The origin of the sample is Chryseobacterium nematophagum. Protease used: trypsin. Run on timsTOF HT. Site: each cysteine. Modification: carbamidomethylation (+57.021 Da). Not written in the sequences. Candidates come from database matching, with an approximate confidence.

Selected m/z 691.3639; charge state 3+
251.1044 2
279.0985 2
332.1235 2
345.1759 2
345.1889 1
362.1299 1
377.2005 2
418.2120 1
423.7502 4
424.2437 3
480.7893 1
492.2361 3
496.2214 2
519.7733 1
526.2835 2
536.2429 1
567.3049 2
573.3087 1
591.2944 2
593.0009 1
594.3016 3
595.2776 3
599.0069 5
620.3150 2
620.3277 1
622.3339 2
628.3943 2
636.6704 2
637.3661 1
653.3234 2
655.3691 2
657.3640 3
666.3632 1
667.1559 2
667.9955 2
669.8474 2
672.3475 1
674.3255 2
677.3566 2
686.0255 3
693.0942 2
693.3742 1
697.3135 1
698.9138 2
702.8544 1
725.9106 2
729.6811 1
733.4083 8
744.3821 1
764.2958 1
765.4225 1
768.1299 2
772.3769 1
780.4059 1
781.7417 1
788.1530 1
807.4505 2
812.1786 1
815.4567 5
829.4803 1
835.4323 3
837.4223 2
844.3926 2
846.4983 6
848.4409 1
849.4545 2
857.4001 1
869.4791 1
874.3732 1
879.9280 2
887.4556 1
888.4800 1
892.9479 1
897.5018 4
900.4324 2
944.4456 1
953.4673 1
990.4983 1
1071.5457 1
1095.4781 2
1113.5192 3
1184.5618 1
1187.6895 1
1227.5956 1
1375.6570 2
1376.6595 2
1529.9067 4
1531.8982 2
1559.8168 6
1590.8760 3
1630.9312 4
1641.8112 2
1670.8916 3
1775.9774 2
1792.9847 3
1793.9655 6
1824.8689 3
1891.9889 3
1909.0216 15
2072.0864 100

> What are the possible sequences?
YDYTDKVLDILLKDTEK
ID confidence: confident, 99%

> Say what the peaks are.
prec: 2072.0864
y16: 1909.0216
y6: 733.4083
y15: 1793.9655
y7: 846.4983
y13: 1529.9067
y14: 1630.9312
y15^2+: 897.5018
y7^2+: 423.7502
b9: 1113.5192
y4: 492.2361
y16-17: 1891.9889
y3: 377.2005
y15-18: 1775.9774
a2: 251.1044
y14-17^2+: 807.4505
y12-18^2+: 698.9138
TDK internal: 345.1759
b2: 279.0985
y5: 620.3277
y15-18^2+: 888.4800
b14^2+: 848.4409
y7-17: 829.4803
y10: 1187.6895

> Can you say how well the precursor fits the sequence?
Error in ppm: -1.3 (calculated m/z 691.3648).

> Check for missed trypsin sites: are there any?
Yes: after K6 and K13 (2 in all).

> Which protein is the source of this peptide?
OmpH family outer membrane protein (D1631_04800, A0A3M7TJK4), residues 158 to 174.

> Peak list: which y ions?
y3, y4, y5, y6, y7, y10, y13, y14, y15 and y16.